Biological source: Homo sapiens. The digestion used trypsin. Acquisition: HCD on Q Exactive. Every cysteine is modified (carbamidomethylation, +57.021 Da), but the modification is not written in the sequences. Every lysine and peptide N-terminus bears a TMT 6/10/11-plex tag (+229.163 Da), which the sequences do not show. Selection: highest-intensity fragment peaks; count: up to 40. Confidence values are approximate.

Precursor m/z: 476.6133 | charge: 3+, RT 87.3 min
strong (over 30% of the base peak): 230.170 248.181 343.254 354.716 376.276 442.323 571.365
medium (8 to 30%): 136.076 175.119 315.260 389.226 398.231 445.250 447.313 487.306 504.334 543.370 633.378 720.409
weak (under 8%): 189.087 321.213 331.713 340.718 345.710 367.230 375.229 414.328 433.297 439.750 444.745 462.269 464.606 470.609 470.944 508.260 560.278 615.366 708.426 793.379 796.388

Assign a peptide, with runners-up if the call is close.
LVEHSEQK
Confidence in the match: very high, 99%

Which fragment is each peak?
y1 376.276
y2 504.334
y3 633.378
y4 720.409
b1 343.254
b2 442.323
b3 571.365
b4 708.426
b4²⁺ 354.716
b5²⁺ 398.231
y2-NH3 487.306
y3-H2O 615.366
b4-H2O²⁺ 345.710
b5-H2O²⁺ 389.226
a1 315.260
a2 414.328
a3 543.370
precursor-H2O³⁺ 470.609
tag ion 230.170
precursor-H2O³⁺ M+1 470.944